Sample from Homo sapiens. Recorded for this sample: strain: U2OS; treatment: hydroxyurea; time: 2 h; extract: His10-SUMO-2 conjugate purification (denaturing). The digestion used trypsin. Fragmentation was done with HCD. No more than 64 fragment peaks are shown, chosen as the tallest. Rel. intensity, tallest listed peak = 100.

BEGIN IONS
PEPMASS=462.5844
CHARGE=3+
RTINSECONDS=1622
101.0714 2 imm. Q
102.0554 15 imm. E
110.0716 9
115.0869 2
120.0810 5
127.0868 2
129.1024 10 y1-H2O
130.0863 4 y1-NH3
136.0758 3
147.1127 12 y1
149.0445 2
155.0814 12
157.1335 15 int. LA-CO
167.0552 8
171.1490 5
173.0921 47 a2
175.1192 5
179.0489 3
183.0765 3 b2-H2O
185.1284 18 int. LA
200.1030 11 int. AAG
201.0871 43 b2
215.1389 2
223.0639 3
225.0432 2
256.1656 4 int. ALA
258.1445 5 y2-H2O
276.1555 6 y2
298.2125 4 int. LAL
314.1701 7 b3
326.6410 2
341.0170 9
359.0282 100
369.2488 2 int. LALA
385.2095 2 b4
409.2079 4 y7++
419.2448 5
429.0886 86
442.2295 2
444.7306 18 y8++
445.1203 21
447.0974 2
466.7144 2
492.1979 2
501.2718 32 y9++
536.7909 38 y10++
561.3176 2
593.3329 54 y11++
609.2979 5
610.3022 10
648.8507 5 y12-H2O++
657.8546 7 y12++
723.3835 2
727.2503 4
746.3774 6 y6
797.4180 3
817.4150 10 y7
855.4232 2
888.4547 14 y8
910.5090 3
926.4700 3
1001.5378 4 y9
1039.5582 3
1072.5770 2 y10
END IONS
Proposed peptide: AELALAAGRQEEK
Confidence: confident
Alternatives: n/a
Modified residues: none; Molecular formula: C58H100N18O21; Calculated monoisotopic mass: 1384.7310 Da; Precursor error: +0.2 ppm; Explained intensity: 55%; Bonds covered: 9 of 12; Taxon: Homo sapiens